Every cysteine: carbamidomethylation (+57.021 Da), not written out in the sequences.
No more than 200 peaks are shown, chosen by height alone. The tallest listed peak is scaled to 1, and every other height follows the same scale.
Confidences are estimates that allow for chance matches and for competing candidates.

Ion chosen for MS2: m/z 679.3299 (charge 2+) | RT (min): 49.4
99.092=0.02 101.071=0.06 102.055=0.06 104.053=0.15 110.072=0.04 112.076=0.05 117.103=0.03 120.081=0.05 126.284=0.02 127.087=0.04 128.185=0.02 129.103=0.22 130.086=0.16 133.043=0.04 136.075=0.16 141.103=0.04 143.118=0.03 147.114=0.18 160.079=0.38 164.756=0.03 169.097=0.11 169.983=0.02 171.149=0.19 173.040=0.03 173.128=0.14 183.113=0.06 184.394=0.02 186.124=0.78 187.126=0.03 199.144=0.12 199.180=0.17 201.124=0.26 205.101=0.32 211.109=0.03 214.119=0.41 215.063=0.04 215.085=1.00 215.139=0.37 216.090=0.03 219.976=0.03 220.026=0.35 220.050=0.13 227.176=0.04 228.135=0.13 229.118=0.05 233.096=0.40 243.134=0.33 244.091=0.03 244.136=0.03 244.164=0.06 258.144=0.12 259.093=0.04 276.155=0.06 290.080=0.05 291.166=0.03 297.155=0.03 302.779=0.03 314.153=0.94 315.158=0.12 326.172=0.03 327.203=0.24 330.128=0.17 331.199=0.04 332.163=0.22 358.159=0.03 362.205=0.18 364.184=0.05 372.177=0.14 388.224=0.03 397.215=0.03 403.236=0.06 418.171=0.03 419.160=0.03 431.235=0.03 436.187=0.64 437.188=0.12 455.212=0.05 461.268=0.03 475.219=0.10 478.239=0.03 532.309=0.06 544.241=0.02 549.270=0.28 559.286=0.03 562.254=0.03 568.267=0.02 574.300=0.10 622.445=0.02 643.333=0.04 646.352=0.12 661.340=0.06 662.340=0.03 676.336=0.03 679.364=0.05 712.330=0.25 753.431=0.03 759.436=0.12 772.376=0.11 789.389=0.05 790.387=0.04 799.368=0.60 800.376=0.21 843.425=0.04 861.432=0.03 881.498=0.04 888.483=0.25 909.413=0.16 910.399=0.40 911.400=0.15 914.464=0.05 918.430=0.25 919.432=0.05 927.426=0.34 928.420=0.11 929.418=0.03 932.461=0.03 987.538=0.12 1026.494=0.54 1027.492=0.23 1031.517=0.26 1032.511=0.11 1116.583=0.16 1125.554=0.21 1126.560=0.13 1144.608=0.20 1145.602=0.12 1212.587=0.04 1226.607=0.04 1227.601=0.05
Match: MTVVQSYICEK
Conf.: confident, 99%
Formula: C58H96N14O19S2
Calculated mass: 1356.6418 Da
Bond coverage: 10 of 10
From protein: Calcium-transporting ATPase (PMCA, Q59DP9)
Residues: 469-479
Observed mass: 1356.645 Da
Order not shown by the fragments: none
Interpreted peaks: b2-H2O at 215.085; b3-H2O at 314.153; y3 at 436.187; y6 at 799.368; y8 at 1026.494; y7-NH3 at 910.399; b2 at 233.096; y7 at 927.426; a2 at 205.101; y4 at 549.270; int TV at 201.124; y5 at 712.330; int VVQ at 327.203; y8 M+1 at 1027.492; b3 at 332.163; y1-H2O at 129.103; y6 M+1 at 800.376; y9 at 1125.554; int VV-CO at 171.149; y1 at 147.114; immonium Y at 136.075; y1-NH3 at 130.086; y7-H2O at 909.413; immonium M at 104.053; y7-NH3 M+1 at 911.400; int TV-CO at 173.128; y9 M+1 at 1126.560; int VQ at 228.135; b3-H2O M+1 at 315.158; int VV at 199.144; int YIC at 437.188; y2-H2O at 258.144; a4 at 403.236; immonium E at 102.055; immonium Q at 101.071; int TV-H2O at 183.113; y2 at 276.155; y7-H2O++ at 455.212; int SYI at 364.184; int CE at 290.080; y10 M+1 at 1227.601; immonium C(cam) at 133.043; y10 at 1226.607; b4 at 431.235; b2-H2O M+1 at 216.090; y3-H2O at 418.171; b5 at 559.286; y3-NH3 at 419.160
Likely also present: LEEVELNAVAGSK (2+, m/z 679.86): b2 at 243.134; y3 at 291.166; y4 at 362.205; b3 at 372.177; y6 at 532.309; y7 at 646.352; y8 at 759.436; y9 at 888.483; y11 at 1116.583

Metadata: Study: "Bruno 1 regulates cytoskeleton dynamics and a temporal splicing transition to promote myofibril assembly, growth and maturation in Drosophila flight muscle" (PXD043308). Organism(s): Drosophila melanogaster. Proteins were subjected to digestion with trypsin. Spectra were recorded on Q Exactive HF using HCD fragmentation.